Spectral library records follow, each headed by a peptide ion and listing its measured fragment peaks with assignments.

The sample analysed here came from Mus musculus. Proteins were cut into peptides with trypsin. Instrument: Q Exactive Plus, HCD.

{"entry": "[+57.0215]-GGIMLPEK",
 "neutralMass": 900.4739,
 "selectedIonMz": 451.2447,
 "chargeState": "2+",
 "mz": [66.434, 69.070, 70.066, 72.081, 74.060, 84.045, 84.081, 86.097, 87.056, 101.071, 104.053, 110.071, 120.081, 127.050, 127.086, 129.102, 130.086, 136.076, 143.117, 144.076, 147.112, 155.118, 158.092, 171.112, 172.071, 173.128, 175.118, 183.113, 185.165, 187.107, 187.144, 197.128, 199.107, 200.139, 201.125, 212.138, 215.138, 217.136, 227.102, 228.133, 240.134, 245.132, 255.144, 257.160, 258.147, 276.158, 285.155, 302.152, 355.196, 373.207, 390.743, 416.197, 472.288, 473.288, 486.291, 571.321, 572.354, 617.331, 672.402, 673.405, 726.436, 730.418, 744.442, 787.435],
 "rel": [3, 4, 31, 30, 7, 7, 21, 100, 27, 4, 8, 18, 9, 4, 8, 74, 7, 12, 9, 22, 20, 3, 3, 5, 52, 4, 28, 3, 4, 4, 11, 8, 6, 19, 4, 8, 7, 6, 15, 7, 7, 7, 7, 3, 5, 5, 14, 4, 4, 82, 4, 4, 4, 5, 17, 4, 3, 21, 10, 18, 4, 4, 7, 4],
 "assignment": ["", "", "Imm-P", "", "", "Imm-E-H2O", "Imm-K-NH3", "Imm-L/I", "a1", "", "Imm-M", "", "", "", "", "y1-H2O", "y1-NH3", "", "int(GI-CO)", "a2", "y1", "", "", "int(GI)", "b2", "", "", "", "", "", "", "", "int(PE-CO)", "", "", "", "", "int(IM-CO)", "int(PE)", "", "", "int(IM)", "", "a3", "y2-H2O", "y2", "b3", "int(GIM)", "y3-H2O", "y3", "", "b4", "", "", "y4", "", "", "y5", "", "", "", "y6", "", "y7"]}
Est. probability: 90%

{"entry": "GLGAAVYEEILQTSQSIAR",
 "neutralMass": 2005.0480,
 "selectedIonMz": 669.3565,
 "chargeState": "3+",
 "mz": [143.117, 147.112, 159.091, 169.133, 171.112, 175.118, 177.102, 183.112, 197.128, 199.180, 200.102, 201.123, 205.096, 215.138, 216.097, 225.122, 227.102, 227.174, 228.133, 233.164, 242.149, 243.133, 246.156, 259.091, 265.117, 268.165, 271.176, 277.118, 293.112, 299.171, 324.192, 334.139, 342.212, 359.239, 370.207, 372.175, 405.172, 422.154, 424.259, 436.732, 441.282, 446.272, 469.276, 535.234, 557.310, 574.330, 575.263, 592.256, 661.361, 686.353, 687.341, 688.356, 705.345, 744.388, 762.408, 833.404, 855.434, 872.446, 873.443, 890.462, 985.530, 1003.543, 1116.629, 1245.669],
 "rel": [41, 9, 10, 9, 25, 31, 13, 7, 20, 7, 13, 14, 12, 27, 8, 7, 42, 7, 27, 7, 19, 21, 15, 9, 7, 9, 15, 9, 21, 15, 7, 7, 20, 7, 15, 8, 8, 23, 7, 12, 10, 33, 11, 9, 11, 29, 16, 9, 58, 13, 13, 8, 11, 7, 100, 8, 11, 29, 31, 80, 23, 47, 12, 7],
 "assignment": ["a2", "", "", "", "b2", "y1", "", "int(SI-H2O)", "", "int(IL-CO)", "int(GAA)", "int(SI)", "", "int(EI-CO)", "int(SQ)", "int(EI-H2O)", "", "int(IL)", "b3", "", "int(LQ)", "int(EI)", "y2", "int(EE)", "int(YE-CO)", "", "a4", "", "int(YE)", "b4", "", "", "y3-NH3", "y3", "b5", "int(EEI)", "", "int(YEE)", "", "y8-H2O^2", "a6", "y4", "b6", "int(YEEI)", "", "y5", "", "", "y6", "", "", "", "", "", "y7", "", "", "", "y8-NH3", "y8", "", "y9", "y10", "y11"]}
Est. probability: 99%

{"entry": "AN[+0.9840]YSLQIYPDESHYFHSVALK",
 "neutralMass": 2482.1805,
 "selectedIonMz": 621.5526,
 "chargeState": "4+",
 "mz": [173.128, 175.119, 183.112, 187.071, 187.143, 197.128, 201.123, 213.086, 214.154, 223.107, 242.149, 249.159, 251.102, 260.196, 266.149, 284.160, 329.182, 331.233, 342.128, 348.119, 350.134, 395.203, 419.155, 437.165, 460.250, 510.583, 517.334, 530.293, 532.238, 541.719, 550.250, 550.724, 558.265, 566.218, 573.335, 591.251, 600.256, 635.776, 644.372, 645.281, 645.396, 650.325, 654.393, 659.333, 678.308, 716.845, 717.328, 729.278, 756.363, 757.458, 765.371, 791.392, 801.462, 828.492, 846.902, 876.343, 941.575, 964.523, 1042.630, 1101.596, 1129.658, 1270.545, 1529.732, 1530.738],
 "rel": [24, 23, 11, 14, 14, 15, 21, 13, 11, 12, 29, 12, 20, 22, 11, 32, 15, 20, 9, 10, 9, 41, 16, 10, 41, 17, 14, 13, 11, 10, 9, 14, 17, 11, 35, 13, 10, 32, 56, 11, 9, 9, 16, 15, 19, 15, 16, 14, 10, 60, 97, 11, 24, 100, 23, 9, 23, 25, 14, 10, 9, 11, 11, 12],
 "assignment": ["", "", "", "b2", "", "", "", "", "", "", "", "", "", "y2", "", "", "int(SLQ)", "y3", "int(PDE)", "", "b3", "int(HSVA)", "b4-H2O", "b4", "", "y13^3", "y5", "", "b5-H2O", "", "b5", "", "", "int(PDESH)", "", "", "", "", "", "", "", "y11-H2O^2", "y6", "y11^2", "b6", "y12^2", "", "int(PDESHY)", "y13-H2O^2", "", "y13^2", "b7", "y7", "", "y14^2", "", "", "y8", "", "", "", "", "y13", "y13 M+1"]}
Est. probability: 95%

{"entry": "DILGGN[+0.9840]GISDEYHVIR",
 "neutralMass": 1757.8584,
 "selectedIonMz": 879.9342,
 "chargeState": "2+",
 "mz": [129.102, 130.086, 136.076, 147.113, 175.119, 183.112, 183.148, 185.091, 197.128, 201.123, 211.143, 213.087, 228.134, 229.118, 245.076, 260.197, 261.158, 288.202, 297.155, 315.166, 342.129, 343.162, 345.224, 358.160, 372.188, 387.271, 460.253, 487.258, 521.233, 524.332, 551.256, 552.258, 594.805, 606.325, 634.322, 639.299, 652.318, 665.342, 687.393, 709.337, 733.393, 739.407, 743.829, 766.358, 779.364, 780.370, 815.406, 816.433, 851.443, 862.411, 888.488, 931.464, 1018.493, 1032.444, 1131.589, 1188.594, 1303.629, 1360.654, 1417.669, 1442.750, 1443.755, 1444.735, 1486.658, 1530.759],
 "rel": [21, 13, 27, 22, 35, 14, 18, 13, 13, 100, 15, 18, 18, 91, 20, 21, 13, 23, 20, 19, 26, 14, 23, 24, 18, 16, 14, 17, 37, 18, 16, 19, 16, 23, 26, 19, 19, 15, 18, 15, 15, 22, 18, 33, 14, 43, 29, 33, 26, 21, 16, 25, 82, 18, 13, 45, 26, 26, 73, 22, 27, 13, 30, 14],
 "assignment": ["", "", "Imm-Y", "", "y1", "", "", "", "", "a2", "", "", "int(LGG)", "b2", "int(DE)", "", "", "y2", "", "", "", "int(LGGN[+0.9840])", "", "", "", "y3", "", "", "", "y4", "", "", "y10^2", "", "", "", "y11^2", "", "y5", "y13^2", "", "", "", "", "", "", "", "y6", "", "", "", "y7", "y8", "", "y9", "y10", "y11", "y12", "y13", "", "", "", "", "y14"]}
Est. probability: 99%